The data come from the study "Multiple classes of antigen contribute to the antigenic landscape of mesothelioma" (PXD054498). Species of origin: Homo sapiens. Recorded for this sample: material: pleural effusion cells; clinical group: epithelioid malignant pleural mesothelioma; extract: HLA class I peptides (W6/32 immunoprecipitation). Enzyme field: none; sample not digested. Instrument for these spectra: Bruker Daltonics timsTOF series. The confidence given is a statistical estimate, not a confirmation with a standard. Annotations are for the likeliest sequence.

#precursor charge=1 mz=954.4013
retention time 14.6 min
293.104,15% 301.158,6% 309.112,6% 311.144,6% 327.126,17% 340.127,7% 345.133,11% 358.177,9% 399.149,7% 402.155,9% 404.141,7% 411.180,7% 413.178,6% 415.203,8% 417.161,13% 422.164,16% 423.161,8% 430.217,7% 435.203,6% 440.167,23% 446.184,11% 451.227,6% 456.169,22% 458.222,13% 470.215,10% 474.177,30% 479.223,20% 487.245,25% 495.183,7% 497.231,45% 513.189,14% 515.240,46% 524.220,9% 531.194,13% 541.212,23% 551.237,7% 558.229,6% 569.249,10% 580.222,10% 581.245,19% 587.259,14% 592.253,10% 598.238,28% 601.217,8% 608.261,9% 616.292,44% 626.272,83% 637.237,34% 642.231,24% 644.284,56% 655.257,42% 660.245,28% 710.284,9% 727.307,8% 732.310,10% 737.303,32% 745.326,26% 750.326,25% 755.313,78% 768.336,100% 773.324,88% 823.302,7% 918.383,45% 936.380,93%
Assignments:
345.133  internal GGTE
417.161  internal GTEE
440.167  y3
487.245  a6
497.231  b6-H2O
515.240  b6
541.212  y4
580.222  y5-H2O
598.238  y5
616.292  a7
626.272  b7-H2O
637.237  y6-H2O
644.284  b7
655.257  y6
745.326  a8
750.326  y7-H2O
755.313  b8-H2O
768.336  y7
773.324  b8
936.380  precursor-H2O
Sequence: GEIGGTEEY
Confidence in the match: near certain
Modified residues: none; Error: -4.0 ppm; Bonds covered: 7 of 8; From protein: ATP-citrate synthase (ACLY, P53396); Protein positions: 717-725; Organism: Homo sapiens; Measured neutral mass: 953.394 Da; Residues whose order the peaks leave open: G1-E2